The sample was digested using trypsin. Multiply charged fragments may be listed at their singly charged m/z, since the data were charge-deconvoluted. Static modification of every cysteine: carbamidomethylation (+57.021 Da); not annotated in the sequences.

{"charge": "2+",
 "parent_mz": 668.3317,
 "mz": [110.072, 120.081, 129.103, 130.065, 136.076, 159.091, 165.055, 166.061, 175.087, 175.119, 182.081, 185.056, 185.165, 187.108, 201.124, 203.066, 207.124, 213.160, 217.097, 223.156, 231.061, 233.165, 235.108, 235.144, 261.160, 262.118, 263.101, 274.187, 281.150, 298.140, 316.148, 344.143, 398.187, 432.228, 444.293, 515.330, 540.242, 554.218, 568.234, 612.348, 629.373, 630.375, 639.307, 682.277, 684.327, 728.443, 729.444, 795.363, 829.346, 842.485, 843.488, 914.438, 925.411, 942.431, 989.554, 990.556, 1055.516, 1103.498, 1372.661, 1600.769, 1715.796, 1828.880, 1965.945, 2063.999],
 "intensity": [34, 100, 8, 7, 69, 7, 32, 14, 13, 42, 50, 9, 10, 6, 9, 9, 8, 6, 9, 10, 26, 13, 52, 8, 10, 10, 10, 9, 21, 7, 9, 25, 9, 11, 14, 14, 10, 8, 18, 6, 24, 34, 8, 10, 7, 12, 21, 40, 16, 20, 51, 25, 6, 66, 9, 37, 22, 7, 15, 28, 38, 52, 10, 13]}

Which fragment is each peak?
y1 +Y = 182.081 | y2 +V = 281.150 | b2 +LS = 201.124 | b3 +D = 316.148 | b5 +DH = 568.234 | b7 +VQ = 795.363 | b7(2+) = 398.187 | b8 +F = 942.431 | b9 +L = 1055.516 | b3-18 = 298.140 | b8-17 = 925.411 | a5 = 540.242 | a8 = 914.438 | H immonium = 110.072 | F immonium = 120.081 | Y immonium = 136.076

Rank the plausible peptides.
LSDDHVQFLVY
Estimated confidence: 0.99

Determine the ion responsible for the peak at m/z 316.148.
mz=316.148; ion=b3; description=the first 3 residues (LSD), charge 1+

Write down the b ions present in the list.
b2, b3, b5, b7, b8 and b9.